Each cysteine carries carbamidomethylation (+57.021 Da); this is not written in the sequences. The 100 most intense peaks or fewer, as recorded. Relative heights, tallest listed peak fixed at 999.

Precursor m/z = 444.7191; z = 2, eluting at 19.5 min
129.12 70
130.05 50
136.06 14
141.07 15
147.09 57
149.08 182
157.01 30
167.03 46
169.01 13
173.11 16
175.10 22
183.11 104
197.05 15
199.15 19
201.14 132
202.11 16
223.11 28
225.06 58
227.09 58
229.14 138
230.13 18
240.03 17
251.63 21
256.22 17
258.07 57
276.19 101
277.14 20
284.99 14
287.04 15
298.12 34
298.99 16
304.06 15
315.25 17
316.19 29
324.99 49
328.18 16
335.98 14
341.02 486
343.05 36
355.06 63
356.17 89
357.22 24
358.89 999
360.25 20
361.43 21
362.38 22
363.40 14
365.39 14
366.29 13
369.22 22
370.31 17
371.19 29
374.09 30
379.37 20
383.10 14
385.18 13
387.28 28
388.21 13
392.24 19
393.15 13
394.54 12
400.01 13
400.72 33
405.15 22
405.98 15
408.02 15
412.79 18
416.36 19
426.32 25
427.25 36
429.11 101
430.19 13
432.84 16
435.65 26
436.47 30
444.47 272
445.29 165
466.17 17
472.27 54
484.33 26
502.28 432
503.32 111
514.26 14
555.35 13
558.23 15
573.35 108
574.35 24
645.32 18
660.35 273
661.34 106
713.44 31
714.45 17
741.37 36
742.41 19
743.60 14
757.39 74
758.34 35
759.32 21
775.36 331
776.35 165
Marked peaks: 147.09 y1, 276.19 y2, 405.15 y3, 502.28 y4, 251.63 y4^2, 573.35 y5, 660.35 y6, 775.36 y7, 229.14 b2, 316.19 b3, 129.12 y1-18, 757.39 y7-18, 298.12 b3-18, 369.22 b4-18, 201.14 a2, 503.32 y4 iso1, 574.35 y5 iso1, 661.34 y6 iso1, 776.35 y7 iso1
Ranked matches:
1) IDSAPEEK, probability 99%
PTMs: none
Chemical formula: C37H61N9O16
Precursor mass error: +0.0 ppm
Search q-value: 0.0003

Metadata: The digestion used trypsin. Measured on Orbitrap Fusion (HCD). Low-resolution MS/MS; allow 0.5 m/z on fragment masses.